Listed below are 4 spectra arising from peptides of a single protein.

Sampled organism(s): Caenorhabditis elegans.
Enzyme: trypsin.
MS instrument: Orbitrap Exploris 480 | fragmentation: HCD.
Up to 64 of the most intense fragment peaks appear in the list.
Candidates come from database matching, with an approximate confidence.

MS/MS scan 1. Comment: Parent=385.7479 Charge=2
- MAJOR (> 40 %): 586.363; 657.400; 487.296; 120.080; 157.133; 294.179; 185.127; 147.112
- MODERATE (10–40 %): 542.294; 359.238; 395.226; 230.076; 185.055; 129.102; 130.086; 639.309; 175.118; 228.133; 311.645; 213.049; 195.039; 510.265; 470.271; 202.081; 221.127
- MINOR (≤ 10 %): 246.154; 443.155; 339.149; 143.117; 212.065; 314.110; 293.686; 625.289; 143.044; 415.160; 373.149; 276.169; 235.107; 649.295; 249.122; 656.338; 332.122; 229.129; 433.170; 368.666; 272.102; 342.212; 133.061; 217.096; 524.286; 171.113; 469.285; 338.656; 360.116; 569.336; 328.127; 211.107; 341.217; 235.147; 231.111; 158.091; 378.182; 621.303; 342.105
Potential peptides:
  LAVQLAR - 99%
Matched peaks:
y1 +R	175.118
y2 +A	246.154
y3 +L	359.238
y4 +Q	487.296
y5 +V	586.363
y5(2+)	293.686
y6 +A	657.400
b2 +LA	185.127
y1-NH3	158.091
y2-NH3	229.129
y3-NH3	342.212
y4-H2O	469.285
y4-NH3	470.271
y5-NH3	569.336
b4-NH3	395.226
a2	157.133
internal AV-CO	143.117
internal AV	171.113
internal VQ	228.133
internal VQL	341.217

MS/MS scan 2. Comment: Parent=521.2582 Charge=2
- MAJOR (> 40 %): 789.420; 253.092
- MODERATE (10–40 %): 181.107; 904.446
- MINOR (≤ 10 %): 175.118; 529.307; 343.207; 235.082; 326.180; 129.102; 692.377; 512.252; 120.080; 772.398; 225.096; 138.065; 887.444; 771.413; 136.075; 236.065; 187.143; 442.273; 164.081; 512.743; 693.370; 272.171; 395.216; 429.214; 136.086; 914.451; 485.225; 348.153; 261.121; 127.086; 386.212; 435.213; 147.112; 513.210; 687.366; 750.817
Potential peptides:
  HDPYSVPAR - 99%
Matched peaks:
y1 +R	175.118
y3 +PA	343.207
y4 +V	442.273
y5 +S	529.307
y6 +Y	692.377
y7 +P	789.420
y7(2+)	395.216
y8 +D	904.446
b2 +HD	253.092
b4 +PY	513.210
y3-NH3	326.180
y7-H2O	771.413
y7-NH3	772.398
y7-H2O(2+)	386.212
b2-H2O	235.082
a2	225.096
parent-H2O(2+)	512.252
parent-NH3(2+)	512.743
internal PY	261.121
internal PYS	348.153
immonium Y	136.075

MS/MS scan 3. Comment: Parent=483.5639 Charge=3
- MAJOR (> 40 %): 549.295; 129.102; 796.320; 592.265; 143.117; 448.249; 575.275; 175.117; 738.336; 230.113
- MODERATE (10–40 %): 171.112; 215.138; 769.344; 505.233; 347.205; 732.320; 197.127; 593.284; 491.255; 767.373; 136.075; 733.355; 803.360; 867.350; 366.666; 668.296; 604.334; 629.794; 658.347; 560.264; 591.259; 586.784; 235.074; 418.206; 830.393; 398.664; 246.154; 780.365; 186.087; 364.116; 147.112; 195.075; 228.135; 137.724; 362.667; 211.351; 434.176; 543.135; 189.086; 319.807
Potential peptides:
  LTDHSQSMTTTAR - 99%
Matched peaks:
y1 +R	175.117
y2 +A	246.154
y3 +T	347.205
y4 +T	448.249
y5 +T	549.295
y7 +SM	767.373
y10(2+) +HSQ	560.264
y12(2+) +TD	668.296
b2 +LT	215.138
b7	769.344
b2-H2O	197.127

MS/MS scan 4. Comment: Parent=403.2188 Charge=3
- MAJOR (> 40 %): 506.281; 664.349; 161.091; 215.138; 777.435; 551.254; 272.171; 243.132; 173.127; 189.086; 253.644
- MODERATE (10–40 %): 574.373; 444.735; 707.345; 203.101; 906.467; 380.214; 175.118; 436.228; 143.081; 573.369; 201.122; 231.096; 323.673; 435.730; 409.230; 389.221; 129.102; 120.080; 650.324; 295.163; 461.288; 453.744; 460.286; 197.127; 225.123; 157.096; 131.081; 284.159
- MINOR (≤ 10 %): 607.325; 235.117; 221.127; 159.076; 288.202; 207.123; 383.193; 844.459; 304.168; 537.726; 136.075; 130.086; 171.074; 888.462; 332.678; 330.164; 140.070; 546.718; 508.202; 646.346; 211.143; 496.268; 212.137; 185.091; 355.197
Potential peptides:
  TSIELGTPHPR - 99%
Matched peaks:
y1 +R	175.118
y2 +P	272.171
y3 +H	409.230
y4 +P	506.281
y4(2+)	253.644
y5 +T	607.325
y5(2+)	304.168
y6 +G	664.349
y6(2+)	332.678
y7 +L	777.435
y7(2+)	389.221
y8 +E	906.467
y8(2+)	453.744
b2 +TS	189.086
y5-H2O(2+)	295.163
y6-H2O	646.346
y6-H2O(2+)	323.673
y7-H2O(2+)	380.214
y8-H2O	888.462
y8-H2O(2+)	444.735
b2-H2O	171.074
b3-H2O	284.159
a2	161.091
internal GT-CO	131.081
internal GT	159.076
internal SI-CO	173.127
internal SI	201.122
internal PH-CO	207.123
internal IE-CO	215.138
internal IE-H2O	225.123
internal PH	235.117
internal IE	243.132
internal SIE	330.164

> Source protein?
Vinculin (deb-1, P19826).

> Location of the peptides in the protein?
HDPYSVPAR (176-184), TSIELGTPHPR (290-300), LTDHSQSMTTTAR (609-621), LAVQLAR (978-984).

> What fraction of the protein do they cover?
40 of 1090 residues (4%).